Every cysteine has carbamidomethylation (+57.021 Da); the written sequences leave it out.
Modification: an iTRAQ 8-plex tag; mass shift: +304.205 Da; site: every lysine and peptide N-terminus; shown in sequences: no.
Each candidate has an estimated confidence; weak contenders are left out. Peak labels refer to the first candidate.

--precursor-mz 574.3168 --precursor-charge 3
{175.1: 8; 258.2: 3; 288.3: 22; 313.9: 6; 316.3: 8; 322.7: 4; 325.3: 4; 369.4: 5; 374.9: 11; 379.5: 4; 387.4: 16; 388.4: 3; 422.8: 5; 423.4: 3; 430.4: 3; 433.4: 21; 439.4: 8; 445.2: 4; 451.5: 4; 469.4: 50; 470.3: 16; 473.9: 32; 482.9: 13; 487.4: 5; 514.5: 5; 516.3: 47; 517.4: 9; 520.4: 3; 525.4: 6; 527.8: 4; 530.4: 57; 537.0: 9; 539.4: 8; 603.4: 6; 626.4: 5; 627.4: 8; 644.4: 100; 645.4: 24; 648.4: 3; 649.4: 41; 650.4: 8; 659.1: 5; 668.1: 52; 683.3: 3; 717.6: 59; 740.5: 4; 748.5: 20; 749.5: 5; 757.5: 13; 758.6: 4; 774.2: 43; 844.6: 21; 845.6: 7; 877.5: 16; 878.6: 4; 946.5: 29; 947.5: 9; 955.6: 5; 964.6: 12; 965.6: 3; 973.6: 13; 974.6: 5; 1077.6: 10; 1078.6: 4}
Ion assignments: 175.1 is y1; 288.3 is y2; 387.4 is y3; 516.3 is y4; 644.4 is y5; 322.7 is y5^2; 757.5 is y6; 379.5 is y6^2; 844.6 is y7; 422.8 is y7^2; 973.6 is y8; 487.4 is y8^2; 537.0 is y9^2; 433.4 is b1; 520.4 is b2; 649.4 is b3; 748.5 is b4; 374.9 is b4^2; 877.5 is b5; 439.4 is b5^2; 964.6 is b6; 482.9 is b6^2; 1077.6 is b7; 539.4 is b7^2; 603.4 is b8^2; 668.1 is b9^2; 717.6 is b10^2; 774.2 is b11^2; 369.4 is y3-18; 626.4 is y5-18; 627.4 is y5-17; 740.5 is y6-17; 955.6 is y8-18; 946.5 is b6-18; 473.9 is b6-18^2; 530.4 is b7-18^2; 388.4 is y3 iso1; 517.4 is y4 iso1; 645.4 is y5 iso1; 650.4 is b3 iso1; 749.5 is b4 iso1; 758.6 is y6 iso1; 845.6 is y7 iso1; 878.6 is b5 iso1; 947.5 is b6-18 iso1; 965.6 is b6 iso1; 974.6 is y8 iso1; 1078.6 is b7 iso1
Best candidate: QSEVESIQEVLR
How sure: very high, 99%
Modifications: only the fixed ones; Elemental formula: C66[13C]7H125N20[15N]O26; Mass error: -1.4 ppm; Backbone bonds with an ion: 11 of 11; Protein match: Microtubule-actin cross-linking factor 1 (Macf1, D3ZHV2); Protein positions: 1267-1278; Measured neutral mass: 1719.929 Da; Stretches of unproven order: none

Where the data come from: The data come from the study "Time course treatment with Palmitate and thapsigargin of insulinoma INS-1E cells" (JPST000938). This one is from Rattus rattus. Sample details: material: INS-1E insulinoma cells; strain: INS-1E. The digesting enzyme was trypsin. MS/MS on LTQ Orbitrap Velos, fragmentation by CID. Expect fragment mass errors of up to 0.5 m/z.